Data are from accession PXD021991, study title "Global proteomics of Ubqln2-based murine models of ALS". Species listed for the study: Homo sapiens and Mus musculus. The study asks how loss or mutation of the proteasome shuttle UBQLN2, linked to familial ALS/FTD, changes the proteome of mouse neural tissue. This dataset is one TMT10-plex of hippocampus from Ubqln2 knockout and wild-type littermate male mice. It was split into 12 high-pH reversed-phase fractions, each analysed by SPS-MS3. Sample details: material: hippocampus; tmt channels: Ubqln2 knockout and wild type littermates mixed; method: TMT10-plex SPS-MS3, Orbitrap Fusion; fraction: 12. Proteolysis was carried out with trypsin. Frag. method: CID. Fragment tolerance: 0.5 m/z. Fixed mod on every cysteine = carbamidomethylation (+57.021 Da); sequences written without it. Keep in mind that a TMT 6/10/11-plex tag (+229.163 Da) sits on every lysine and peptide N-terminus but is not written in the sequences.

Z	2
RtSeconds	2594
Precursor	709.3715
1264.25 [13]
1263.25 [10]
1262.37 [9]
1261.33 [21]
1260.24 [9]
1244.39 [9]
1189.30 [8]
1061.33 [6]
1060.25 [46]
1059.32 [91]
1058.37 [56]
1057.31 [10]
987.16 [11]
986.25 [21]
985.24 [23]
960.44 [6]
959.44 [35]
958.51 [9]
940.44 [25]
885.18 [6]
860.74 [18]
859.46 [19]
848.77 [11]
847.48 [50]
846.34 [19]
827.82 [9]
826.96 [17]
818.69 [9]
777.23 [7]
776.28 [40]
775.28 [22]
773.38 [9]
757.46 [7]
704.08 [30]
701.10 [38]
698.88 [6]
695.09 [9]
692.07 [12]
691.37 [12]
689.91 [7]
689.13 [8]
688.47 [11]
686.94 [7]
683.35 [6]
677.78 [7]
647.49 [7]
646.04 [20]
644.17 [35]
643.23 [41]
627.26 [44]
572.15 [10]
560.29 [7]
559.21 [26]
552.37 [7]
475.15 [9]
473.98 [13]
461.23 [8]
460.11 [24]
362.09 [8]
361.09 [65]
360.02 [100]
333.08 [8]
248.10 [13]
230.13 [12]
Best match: MVVSEAPDGQR
Probability: 0.99
Close rivals: none
PTMs: only the fixed ones
Chemical formula: C56[13C]4H101N16[15N]O20S
Precursor error: +3.6 ppm
Matched intensity: 30%
Bond coverage: 7 of 10
Protein's organism: Mus musculus
Neutral mass: 1416.728 Da
Stretches of unproven order: S4-E5, G9-R11
Peak labels: [(360.02, "y(3)+"), (1058.37, "b(8)+"), (643.23, "y(6)+"), (701.10, "p-NH3++"), (559.21, "b(3)+"), (460.11, "b(2)+"), (775.28, "b(5)+"), (846.34, "b(6)+"), (572.15, "y(5)+"), (1057.31, "y(10)+"), (475.15, "y(4)+"), (461.23, "b(2)+ iso1"), (333.08, "a(1)+"), (757.46, "b(5)-H2O+"), (560.29, "b(3)+ iso1")]